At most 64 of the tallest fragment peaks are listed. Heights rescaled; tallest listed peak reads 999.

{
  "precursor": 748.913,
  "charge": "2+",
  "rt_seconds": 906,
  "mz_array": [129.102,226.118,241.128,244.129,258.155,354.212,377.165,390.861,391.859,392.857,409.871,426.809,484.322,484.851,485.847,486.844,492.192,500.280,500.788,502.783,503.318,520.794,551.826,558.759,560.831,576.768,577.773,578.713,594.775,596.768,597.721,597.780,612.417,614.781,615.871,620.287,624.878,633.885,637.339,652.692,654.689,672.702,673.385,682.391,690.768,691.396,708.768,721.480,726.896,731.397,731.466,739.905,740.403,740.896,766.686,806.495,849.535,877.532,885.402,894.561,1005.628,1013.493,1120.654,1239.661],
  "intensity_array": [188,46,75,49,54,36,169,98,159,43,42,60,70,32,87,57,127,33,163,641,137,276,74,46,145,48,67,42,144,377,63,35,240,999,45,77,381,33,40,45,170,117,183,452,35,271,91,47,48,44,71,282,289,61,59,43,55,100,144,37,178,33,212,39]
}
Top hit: TRILKHGAKDKDD
Est. probability: 0.99
Chemical formula: C63H109N21O21
Calculated monoisotopic mass: 1495.8107 Da
Share of listed intensity explained: 44%
Backbone bonds with an ion: 9 of 12
Neutral mass: 1495.811 Da
Order not shown by the fragments: T1-R2, H6-G7
Interpreted peaks: 241.128 [b2-NH3+], 244.129 [internal KD], 258.155 [b2+], 354.212 [b3-NH3+], 377.165 [y3+], 484.322 [b4+], 492.192 [y4+], 503.318 [b9++], 551.826 [b10-H2O++], 560.831 [b10++], 612.417 [b5+], 615.871 [b11-H2O++], 620.287 [y5+], 624.878 [b11++], 673.385 [b12-H2O++], 682.391 [b12++], 731.466 [b6-H2O+], 739.905 [p-H2O++], 740.403 [p-NH3++], 806.495 [b7+], 849.535 [a8+], 877.532 [b8+], 885.402 [y8+], 1005.628 [b9+], 1013.493 [y9+], 1120.654 [b10+], 1239.661 [y11+]

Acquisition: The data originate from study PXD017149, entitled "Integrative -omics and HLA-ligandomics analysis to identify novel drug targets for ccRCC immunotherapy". Sample species: Homo sapiens. Sample conditions: material: tumor tissue; clinical group: clear cell renal cell carcinoma; extract: HLA class II peptides (Tü39 and L243 immunoprecipitation). The peptides were measured without protease digestion. These are HCD spectra acquired on LTQ Orbitrap.